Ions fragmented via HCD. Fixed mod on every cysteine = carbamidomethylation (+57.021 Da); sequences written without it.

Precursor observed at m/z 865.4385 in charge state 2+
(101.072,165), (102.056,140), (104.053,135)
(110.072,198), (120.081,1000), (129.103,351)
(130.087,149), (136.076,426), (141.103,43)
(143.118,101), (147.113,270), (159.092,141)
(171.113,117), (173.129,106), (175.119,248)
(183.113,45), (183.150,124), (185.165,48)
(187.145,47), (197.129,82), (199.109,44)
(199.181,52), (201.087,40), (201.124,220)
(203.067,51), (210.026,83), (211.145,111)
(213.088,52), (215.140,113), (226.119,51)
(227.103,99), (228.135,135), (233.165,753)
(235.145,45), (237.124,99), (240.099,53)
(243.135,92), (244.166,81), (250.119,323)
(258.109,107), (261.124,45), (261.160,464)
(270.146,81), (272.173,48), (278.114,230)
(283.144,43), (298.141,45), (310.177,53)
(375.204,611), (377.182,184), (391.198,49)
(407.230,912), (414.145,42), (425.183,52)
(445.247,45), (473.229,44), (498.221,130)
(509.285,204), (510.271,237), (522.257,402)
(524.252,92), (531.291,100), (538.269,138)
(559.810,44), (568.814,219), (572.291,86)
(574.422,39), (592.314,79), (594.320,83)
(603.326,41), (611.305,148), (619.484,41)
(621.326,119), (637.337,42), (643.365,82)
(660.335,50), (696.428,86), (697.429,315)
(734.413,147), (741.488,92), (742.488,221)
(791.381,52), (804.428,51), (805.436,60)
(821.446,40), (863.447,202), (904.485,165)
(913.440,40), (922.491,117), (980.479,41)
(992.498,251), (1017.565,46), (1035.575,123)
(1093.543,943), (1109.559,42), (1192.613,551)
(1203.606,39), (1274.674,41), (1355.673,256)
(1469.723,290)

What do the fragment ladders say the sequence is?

The precursor sits at m/z 865.4385 with charge 2+, so the neutral mass is 1728.862 Da.

y ions in order from the C-terminus, measured from water plus a proton (19.018):
y1 147.113: +128.095 = K
y2 310.177: +163.064 = Y
y3 407.230: +97.053 = P
y4 522.257: +115.027 = D
y5 621.326: +99.069 = V
y6 734.413: +113.087 = L/I
y7 863.447: +129.034 = E
y8 992.498: +129.051 = E
y9 1093.543: +101.045 = T
y10 1192.613: +99.070 = V
y11 1355.673: +163.060 = Y
y12 1469.723: +114.050 = N
Remainder from the last y ion to MH+: 260.15 = a gap consistent with F + L/I

Here is the b series, read from the N-terminus and starting from a proton (1.007):
b2 261.160: +260.153 = a gap consistent with F + L/I
b3 375.204: +114.044 = N
b4 538.269: +163.065 = Y
b5 637.337: +99.068 = V
b? 1109.559: +472.222 = an unassigned stretch

Sequence with mass gaps: [260.153]NYVTEELVDPYK. L = Leu or Ile.

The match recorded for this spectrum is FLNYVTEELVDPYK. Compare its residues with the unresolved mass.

260.153: FL, 260.152 by calculation
The peptide's calculated mass is 1728.861 Da.

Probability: 99%
Annotated peaks: y1 = 147.113, y2 = 310.177, y3 = 407.230, y4 = 522.257, y5 = 621.326, y6 = 734.413, y7 = 863.447, y8 = 992.498, y9 = 1093.543, y10 = 1192.613, y11 = 1355.673, y12 = 1469.723, b2 = 261.160, b3 = 375.204, b4 = 538.269, b5 = 637.337, b9 = 1109.559, y1-H2O = 129.103, y1-NH3 = 130.087, a2 = 233.165, a4 = 510.271, int. VT-CO = 173.129, int. VT-H2O = 183.113, int. VT = 201.124, int. DP = 213.088, int. EL-CO = 215.140, int. LN = 228.135, int. EL = 243.135, int. NY-CO = 250.119, int. PY = 261.124, int. NY = 278.114, int. NYV = 377.182, int. LNY = 391.198, int. TEEL = 473.229, imm E = 102.056, imm F = 120.081, imm Y = 136.076